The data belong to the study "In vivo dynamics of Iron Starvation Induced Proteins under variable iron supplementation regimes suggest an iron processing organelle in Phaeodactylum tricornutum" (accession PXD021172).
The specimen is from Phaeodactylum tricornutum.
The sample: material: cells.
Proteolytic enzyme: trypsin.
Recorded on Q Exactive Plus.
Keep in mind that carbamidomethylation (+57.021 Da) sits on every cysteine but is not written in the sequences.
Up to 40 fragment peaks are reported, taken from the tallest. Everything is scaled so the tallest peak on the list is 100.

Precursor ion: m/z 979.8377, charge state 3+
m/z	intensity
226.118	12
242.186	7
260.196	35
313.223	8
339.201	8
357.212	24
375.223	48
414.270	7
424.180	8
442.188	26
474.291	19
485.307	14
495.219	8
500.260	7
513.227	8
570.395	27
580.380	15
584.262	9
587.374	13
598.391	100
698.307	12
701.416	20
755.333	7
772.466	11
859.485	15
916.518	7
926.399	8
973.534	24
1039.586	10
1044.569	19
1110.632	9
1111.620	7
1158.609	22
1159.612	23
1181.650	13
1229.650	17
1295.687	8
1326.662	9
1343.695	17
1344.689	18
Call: KLATALPGTADAANGNGANANANSANLVDIK (prob. 0.99)
Modified residues: none
Elemental formula: C122H205N39O45
Calculated mass: 2936.4952 Da
Mass error: -1.3 ppm
Protein: Uncharacterized protein (PTTT1_LOCUS41181, A0A8J9SFN4)
Protein positions: 190-220
Protein's organism: Phaeodactylum tricornutum
Precursor neutral mass: 2936.491 Da
Marked peaks:
| m/z | ion |
|---|---|
| 260.196 | y2 |
| 375.223 | y3 |
| 474.291 | y4 |
| 587.374 | y5 |
| 701.416 | y6 |
| 859.485 | y8 |
| 973.534 | y9 |
| 1044.569 | y10 |
| 1158.609 | y11 |
| 1229.650 | y12 |
| 1343.695 | y13 |
| 242.186 | b2 |
| 313.223 | b3 |
| 414.270 | b4 |
| 485.307 | b5 |
| 598.391 | b6 |
| 1039.586 | b11 |
| 1181.650 | b13 |
| 1295.687 | b14 |
| 357.212 | y3-H2O |
| 1326.662 | y13-NH3 |
| 580.380 | b6-H2O |
| 570.395 | a6 |
| 339.201 | internal-ALPG |
| 513.227 | internal-PGTADA |
| 1159.612 | y11 M+1 |
| 1344.689 | y13 M+1 |